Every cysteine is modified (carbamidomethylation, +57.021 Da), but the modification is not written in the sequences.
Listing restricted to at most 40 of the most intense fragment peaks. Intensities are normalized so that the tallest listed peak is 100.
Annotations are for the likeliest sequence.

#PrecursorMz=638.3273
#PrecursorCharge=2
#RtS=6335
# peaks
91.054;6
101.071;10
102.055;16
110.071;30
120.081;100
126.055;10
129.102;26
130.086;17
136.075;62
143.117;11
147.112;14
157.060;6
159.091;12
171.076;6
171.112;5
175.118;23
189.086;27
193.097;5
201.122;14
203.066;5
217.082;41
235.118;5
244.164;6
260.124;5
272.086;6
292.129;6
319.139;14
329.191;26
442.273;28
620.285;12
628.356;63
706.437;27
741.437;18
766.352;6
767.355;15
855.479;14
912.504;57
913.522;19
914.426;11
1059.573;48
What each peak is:
102.06	Imm-E
120.08	Imm-F
143.12	internal LG-CO
159.09	Imm-W
171.11	internal LG
175.12	y1+
189.09	a2+
217.08	b2+
319.14	internal FGN
329.19	y3+
442.27	y4+
628.36	y5+
741.44	y6+
855.48	y7+
912.50	y8+
1059.57	y9+
Candidate: SEFGNIWLGPR
Confidence in the match: near certain
Not ruled out: none
Calculated mass: 1274.6408 Da
Precursor mass error: -0.6 ppm
Backbone bonds with an ion: 8 of 10
Protein match: Inactive rhomboid protein 2 (MEDL_40396, A0A8S3T0R8)
Location: 307-317
Organism: Mytilus edulis
Observed mass: 1274.640 Da
Order taken from the database: S1-E2, G9-P10

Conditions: Species: Mytilus edulis. Experimental condition: material: digestive gland mitochondria; extract: phosphoprotein enrichment; treatment: hypoxia-reoxygenation (10 min anoxia, 15 min reoxygenation). Enzymatic digestion was performed using trypsin. The experiment used Q Exactive as its mass spectrometer.